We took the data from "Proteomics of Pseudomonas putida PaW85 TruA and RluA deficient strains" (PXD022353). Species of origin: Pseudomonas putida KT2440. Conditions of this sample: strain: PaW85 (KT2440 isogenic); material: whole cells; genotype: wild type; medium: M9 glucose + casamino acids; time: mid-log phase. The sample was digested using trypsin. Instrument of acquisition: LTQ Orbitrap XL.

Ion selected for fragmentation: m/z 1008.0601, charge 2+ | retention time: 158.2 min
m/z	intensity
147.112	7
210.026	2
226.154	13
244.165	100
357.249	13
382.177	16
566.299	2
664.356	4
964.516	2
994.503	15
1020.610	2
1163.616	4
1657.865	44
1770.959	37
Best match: AFYLAQSGRPGPVVVDIPK selected as M+1
Reliability: 90%
PTMs: none; Elemental formula: C94H148N24O25; Calculated monoisotopic mass: 2013.1047 Da; Cleavages seen: 6 of 18; Precursor neutral mass: 2014.106 Da (M+1 peak); Residues whose order the peaks leave open: A1-Y3, L4-A5, Q6-R9, P10-D16
Labelled peaks:
244.17,y2
1657.87,b16
1770.96,b17
382.18,b3
994.50,b9
226.15,y2-H2O
357.25,y3
147.11,y1
1020.61,y10
566.30,b5